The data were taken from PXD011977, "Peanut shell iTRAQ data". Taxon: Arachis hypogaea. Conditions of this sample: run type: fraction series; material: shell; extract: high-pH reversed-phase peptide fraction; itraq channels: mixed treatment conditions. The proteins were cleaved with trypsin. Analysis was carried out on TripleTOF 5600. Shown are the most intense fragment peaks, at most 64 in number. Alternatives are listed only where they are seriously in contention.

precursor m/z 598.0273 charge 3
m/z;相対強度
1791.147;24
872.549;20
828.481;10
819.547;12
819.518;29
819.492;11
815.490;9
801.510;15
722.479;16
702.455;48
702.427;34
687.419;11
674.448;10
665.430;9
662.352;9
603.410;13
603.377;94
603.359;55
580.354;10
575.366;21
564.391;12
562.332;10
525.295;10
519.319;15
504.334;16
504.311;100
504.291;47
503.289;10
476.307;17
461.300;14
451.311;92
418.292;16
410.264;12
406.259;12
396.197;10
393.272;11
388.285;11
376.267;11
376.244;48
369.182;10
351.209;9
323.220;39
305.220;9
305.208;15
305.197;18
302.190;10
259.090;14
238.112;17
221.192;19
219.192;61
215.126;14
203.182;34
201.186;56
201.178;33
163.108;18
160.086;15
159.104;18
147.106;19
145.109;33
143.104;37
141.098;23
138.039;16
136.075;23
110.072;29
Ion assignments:
m/z 451.311: y1
m/z 564.391: y2
m/z 722.479: y4
m/z 819.518: y5
m/z 410.264: y5²⁺
m/z 376.244: b1
m/z 504.311: b2
m/z 603.377: b3
m/z 702.455: b4
m/z 872.549: b6
m/z 801.510: y5-H2O
m/z 476.307: a2
m/z 674.448: a4
Assignment: [iTRAQ8plex]-AQVVIGTPGTIK[iTRAQ8plex]
Estimated probability: 99%
Elemental formula: C67[13C]14H142N20[15N]2O22; Theoretical neutral mass: 1791.1079 Da; Precursor error: -26.7 ppm; Intensity explained: 34%; Backbone bonds with an ion: 9 of 11; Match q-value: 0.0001; Observed mass: 1791.060 Da